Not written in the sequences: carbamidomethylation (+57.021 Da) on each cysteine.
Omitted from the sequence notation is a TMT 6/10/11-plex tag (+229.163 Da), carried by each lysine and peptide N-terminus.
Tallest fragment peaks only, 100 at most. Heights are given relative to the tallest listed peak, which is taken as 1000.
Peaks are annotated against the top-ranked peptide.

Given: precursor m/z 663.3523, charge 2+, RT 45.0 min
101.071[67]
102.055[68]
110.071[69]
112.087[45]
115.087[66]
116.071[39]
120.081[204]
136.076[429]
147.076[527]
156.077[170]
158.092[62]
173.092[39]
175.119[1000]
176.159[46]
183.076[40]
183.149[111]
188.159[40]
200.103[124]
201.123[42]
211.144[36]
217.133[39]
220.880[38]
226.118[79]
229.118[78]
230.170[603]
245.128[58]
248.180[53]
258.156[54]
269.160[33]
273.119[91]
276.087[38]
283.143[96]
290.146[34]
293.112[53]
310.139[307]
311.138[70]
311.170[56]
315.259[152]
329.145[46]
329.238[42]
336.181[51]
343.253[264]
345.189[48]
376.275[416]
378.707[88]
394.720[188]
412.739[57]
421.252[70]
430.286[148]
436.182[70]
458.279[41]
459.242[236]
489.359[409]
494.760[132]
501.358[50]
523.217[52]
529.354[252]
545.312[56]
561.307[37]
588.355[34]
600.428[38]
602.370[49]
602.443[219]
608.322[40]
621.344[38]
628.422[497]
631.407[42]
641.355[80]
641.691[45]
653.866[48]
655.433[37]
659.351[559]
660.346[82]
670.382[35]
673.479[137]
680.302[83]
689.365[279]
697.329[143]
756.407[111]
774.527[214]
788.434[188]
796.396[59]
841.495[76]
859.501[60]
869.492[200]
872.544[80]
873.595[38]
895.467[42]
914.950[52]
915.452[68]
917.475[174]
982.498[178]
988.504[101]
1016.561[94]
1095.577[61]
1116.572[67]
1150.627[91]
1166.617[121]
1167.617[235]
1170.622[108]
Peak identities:
- 147.08: y1 +Q
- 310.14: y2 +Y
- 458.28: b2 +DL
- 545.31: b3 +S
- 659.35: b4 +N
- 756.41: b5 +P
- 869.49: b6 +I
- 1016.56: b7 +F
- 293.11: y2-NH3
- 430.29: a2
- 841.50: a6
- 101.07: imm. Q
- 120.08: imm. F
- 136.08: imm. Y
- 230.17: whole tag
Rank 1: DLSNPIFYQ (98%)
Elemental formula: C59[13C]4H93N12[15N]O18
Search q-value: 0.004
From protein: Glycine betaine/L-proline ABC transporter substrate-binding protein ProX (proX, A0A6P1ZF96)
Location: 67-75
Order taken from the database: D1-L2

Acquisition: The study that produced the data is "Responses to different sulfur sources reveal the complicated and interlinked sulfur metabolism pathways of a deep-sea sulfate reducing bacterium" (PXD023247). Biological source: Oceanidesulfovibrio marinus. Sample conditions: run type: fraction series; strain: CS1; material: cells. Digestion was done with trypsin. The measurements used Q Exactive Plus as the mass spectrometer and HCD for fragmentation.